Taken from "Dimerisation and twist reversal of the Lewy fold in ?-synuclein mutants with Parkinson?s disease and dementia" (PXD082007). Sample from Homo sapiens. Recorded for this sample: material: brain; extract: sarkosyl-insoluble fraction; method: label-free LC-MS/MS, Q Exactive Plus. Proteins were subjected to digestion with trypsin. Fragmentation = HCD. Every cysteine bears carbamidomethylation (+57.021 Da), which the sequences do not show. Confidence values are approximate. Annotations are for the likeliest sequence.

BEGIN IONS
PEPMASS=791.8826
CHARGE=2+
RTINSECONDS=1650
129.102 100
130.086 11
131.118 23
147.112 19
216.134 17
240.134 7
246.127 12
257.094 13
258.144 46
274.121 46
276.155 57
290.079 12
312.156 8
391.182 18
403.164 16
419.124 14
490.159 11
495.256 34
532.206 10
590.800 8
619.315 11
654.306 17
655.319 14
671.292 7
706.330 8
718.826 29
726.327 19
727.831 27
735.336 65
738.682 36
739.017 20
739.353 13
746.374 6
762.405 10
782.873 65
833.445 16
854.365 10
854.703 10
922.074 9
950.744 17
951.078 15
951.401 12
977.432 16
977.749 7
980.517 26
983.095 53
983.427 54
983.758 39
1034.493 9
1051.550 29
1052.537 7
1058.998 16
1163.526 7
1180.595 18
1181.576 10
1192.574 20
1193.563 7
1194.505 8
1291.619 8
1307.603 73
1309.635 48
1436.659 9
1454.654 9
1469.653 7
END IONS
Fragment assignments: y1 at 147.11 | y2 at 276.16 | y3 at 391.18 | y6 at 762.41 | y7 at 833.45 | y8 at 980.52 | y9 at 1051.55 | y10 at 1180.60 | y10^2+ at 590.80 | y11 at 1309.64 | y11^2+ at 655.32 | y12 at 1469.65 | y12^2+ at 735.34 | b2 at 274.12 | b3 at 403.16 | b4 at 532.21 | b10 at 1192.57 | b11 at 1307.60 | b11^2+ at 654.31 | b12^2+ at 718.83 | y1-18 at 129.10 | y1-17 at 130.09 | y2-18 at 258.14 | y11-18 at 1291.62 | y12-18^2+ at 726.33 | a2 at 246.13 | parent-18^2+ at 782.87 | internal-SK at 216.13 | internal-CE at 290.08 | internal-CEE at 419.12 | internal-CEEA at 490.16
Peptide: ICEEAFARSKDEK (very high)
Modified residues: only the fixed ones | Chemical formula: C66H107N19O24S | Matched intensity: 62% | Cleavages seen: 10 of 12 | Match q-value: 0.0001 | Source protein: 2-oxoglutarate dehydrogenase complex component E1 (OGDH, Q02218) | Protein's organism: Homo sapiens | Measured neutral mass: 1581.751 Da | Order not fixed by the main ion series: R8-K10